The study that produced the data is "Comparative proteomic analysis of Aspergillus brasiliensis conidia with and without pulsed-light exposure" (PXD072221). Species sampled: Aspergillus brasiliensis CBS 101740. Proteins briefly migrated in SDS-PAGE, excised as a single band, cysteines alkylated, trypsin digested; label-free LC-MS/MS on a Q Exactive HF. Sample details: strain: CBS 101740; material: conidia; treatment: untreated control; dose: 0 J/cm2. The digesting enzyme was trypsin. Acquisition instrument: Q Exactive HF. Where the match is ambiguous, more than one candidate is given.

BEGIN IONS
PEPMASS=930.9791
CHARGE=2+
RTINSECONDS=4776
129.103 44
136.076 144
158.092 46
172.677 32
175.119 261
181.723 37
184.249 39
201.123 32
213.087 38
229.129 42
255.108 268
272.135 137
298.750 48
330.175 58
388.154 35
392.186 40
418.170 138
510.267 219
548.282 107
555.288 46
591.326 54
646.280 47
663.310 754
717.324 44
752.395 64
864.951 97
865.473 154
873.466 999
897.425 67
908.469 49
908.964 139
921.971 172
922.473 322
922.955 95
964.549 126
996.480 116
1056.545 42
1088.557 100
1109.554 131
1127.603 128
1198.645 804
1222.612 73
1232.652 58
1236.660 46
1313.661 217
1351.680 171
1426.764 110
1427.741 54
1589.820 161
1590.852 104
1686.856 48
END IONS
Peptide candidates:
1) DRYLDAYVLLEYTAR (99%)
Modified residues: none; Molecular formula: C85H129N21O26; Theoretical neutral mass: 1859.9418 Da; Mass error: +1.0 ppm; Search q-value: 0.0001; Source protein: Nephrocystin 3-like N-terminal domain-containing protein (ASPBRDRAFT_162737, A0A1L9U5M6); Location: 661-675; Protein's organism: Aspergillus brasiliensis; Neutral mass: 1859.944 Da; Residues whose order the peaks leave open: L10-E11, Y12-A14
Marked peaks: 175.119 is y1; 510.267 is y4; 752.395 is y6; 865.473 is y7; 964.549 is y8; 1127.603 is y9; 1198.645 is y10; 1313.661 is y11; 1426.764 is y12; 1589.820 is y13; 873.466 is y14(2+); 272.135 is b2; 548.282 is b4; 663.310 is b5; 996.480 is b8; 1109.554 is b9; 555.288 is b9(2+); 1351.680 is b11; 1686.856 is b14; 158.092 is y1-NH3; 229.129 is y2-NH3; 330.175 is y3-NH3; 864.951 is y14-NH3(2+); 255.108 is b2-NH3; 418.170 is b3-NH3; 646.280 is b5-NH3; 717.324 is b6-NH3; 921.971 is parent-H2O(2+); 922.473 is parent-NH3(2+); 136.076 is Y immonium